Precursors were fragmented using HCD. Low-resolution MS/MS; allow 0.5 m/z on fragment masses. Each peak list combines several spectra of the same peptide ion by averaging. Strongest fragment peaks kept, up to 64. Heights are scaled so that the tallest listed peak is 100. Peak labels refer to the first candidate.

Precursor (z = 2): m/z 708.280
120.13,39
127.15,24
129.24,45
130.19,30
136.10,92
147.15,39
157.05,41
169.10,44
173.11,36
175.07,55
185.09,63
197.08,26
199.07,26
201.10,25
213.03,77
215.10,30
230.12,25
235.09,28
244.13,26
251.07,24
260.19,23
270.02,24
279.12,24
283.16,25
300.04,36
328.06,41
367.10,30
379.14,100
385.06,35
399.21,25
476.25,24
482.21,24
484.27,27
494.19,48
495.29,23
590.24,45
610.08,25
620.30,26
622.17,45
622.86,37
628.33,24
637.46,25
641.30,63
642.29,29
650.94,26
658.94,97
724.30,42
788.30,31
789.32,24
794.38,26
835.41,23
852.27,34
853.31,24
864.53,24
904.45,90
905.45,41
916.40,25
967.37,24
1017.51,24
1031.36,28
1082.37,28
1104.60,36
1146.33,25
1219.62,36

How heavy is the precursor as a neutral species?
In daltons, 1414.545, from (m/z − 1.00728) × 2.

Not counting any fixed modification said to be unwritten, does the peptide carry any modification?
Yes. What should be reported: oxidation on M7.

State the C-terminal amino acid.
R (arginine).

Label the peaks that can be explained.
F immonium at 120.13, y1-18 at 157.05, b2 at 173.11, y1 at 175.07, b3 at 270.02, b4-18 at 367.10, y3 at 379.14, b4 at 385.06, y4-18 at 476.25, b5-18 at 482.21, y4 at 494.19, b6-18 at 610.08, y10^2 at 622.17, y5 at 641.30, y5 13C at 642.29, y11^2 at 650.94, y6 at 788.30, y7 at 916.40, y8 at 1031.36, y9 at 1146.33

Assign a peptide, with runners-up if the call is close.
DGPDDQM(+15.99)FDGFR (prob. 0.99)

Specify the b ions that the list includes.
b2, b3 and b4.

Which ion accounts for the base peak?
The peak at m/z 379.14 belongs to y3, i.e. the last 3 residues (GFR), charge 1+.

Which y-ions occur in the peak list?
y1, y3, y4, y5, y6, y7, y8, y9, y10 and y11.